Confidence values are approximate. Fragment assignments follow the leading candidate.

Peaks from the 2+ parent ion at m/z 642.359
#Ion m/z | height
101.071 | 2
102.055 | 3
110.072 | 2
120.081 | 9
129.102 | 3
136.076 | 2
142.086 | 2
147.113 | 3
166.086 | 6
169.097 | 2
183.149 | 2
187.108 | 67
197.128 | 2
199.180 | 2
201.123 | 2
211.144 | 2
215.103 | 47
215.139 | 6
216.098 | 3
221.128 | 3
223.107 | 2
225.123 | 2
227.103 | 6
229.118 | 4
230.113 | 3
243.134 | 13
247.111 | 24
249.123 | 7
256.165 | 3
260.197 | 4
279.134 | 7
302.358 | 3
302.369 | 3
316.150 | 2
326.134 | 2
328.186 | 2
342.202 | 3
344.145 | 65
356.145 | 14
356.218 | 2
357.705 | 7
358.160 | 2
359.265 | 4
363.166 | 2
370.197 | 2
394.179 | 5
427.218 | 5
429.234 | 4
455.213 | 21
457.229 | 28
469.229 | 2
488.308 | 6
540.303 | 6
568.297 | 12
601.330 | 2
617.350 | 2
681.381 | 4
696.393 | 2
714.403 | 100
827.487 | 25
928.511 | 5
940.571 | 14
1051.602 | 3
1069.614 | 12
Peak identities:
| m/z | ion |
|---|---|
| 102.055 | Imm-E |
| 129.102 | y1-H2O+ |
| 147.113 | y1+ |
| 183.149 | IP-CO internal |
| 187.108 | a2+ |
| 201.123 | VE-CO internal |
| 211.144 | IP internal |
| 215.103 | b2+ |
| 215.139 | EL-CO internal |
| 225.123 | EL-H2O internal |
| 227.103 | PE internal |
| 229.118 | VE internal |
| 243.134 | EL internal |
| 260.197 | y2+ |
| 316.150 | a3+ |
| 326.134 | b3-H2O+ |
| 342.202 | VEL internal |
| 344.145 | b3+ |
| 356.145 | PEE internal |
| 356.218 | ELI internal |
| 357.705 | y6++ |
| 358.160 | EEV internal |
| 359.265 | y3+ |
| 429.234 | a4+ |
| 455.213 | PEEV internal |
| 457.229 | b4+ |
| 469.229 | IPEE internal |
| 488.308 | y4+ |
| 568.297 | PEEVL internal |
| 617.350 | y5+ |
| 696.393 | y6-H2O+ |
| 714.403 | y6+ |
| 827.487 | y7+ |
| 940.571 | y8+ |
| 1051.602 | y9-H2O+ |
| 1069.614 | y9+ |
Candidates, best first:
1. DVELIPEEVLK [confident, 99%]
PTMs: none; Share of listed intensity explained: 80%; Backbone bonds with an ion: 9 of 10; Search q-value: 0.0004

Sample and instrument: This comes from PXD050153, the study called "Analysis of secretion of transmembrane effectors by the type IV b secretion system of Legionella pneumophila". The sample was prepared from Legionella pneumophila. The study asks how transmembrane-domain effectors of Legionella pneumophila are secreted by the type IVb (Dot/Icm) secretion system. Bacterial crude membranes were separated on a sucrose density gradient into 12 fractions, and fractions were analysed by in-gel digestion and LC-MS/MS to profile effector localisation. Some inner membrane samples were urea-extracted before analysis. Proteins were cut into peptides with trypsin. Measured on Q Exactive (HCD).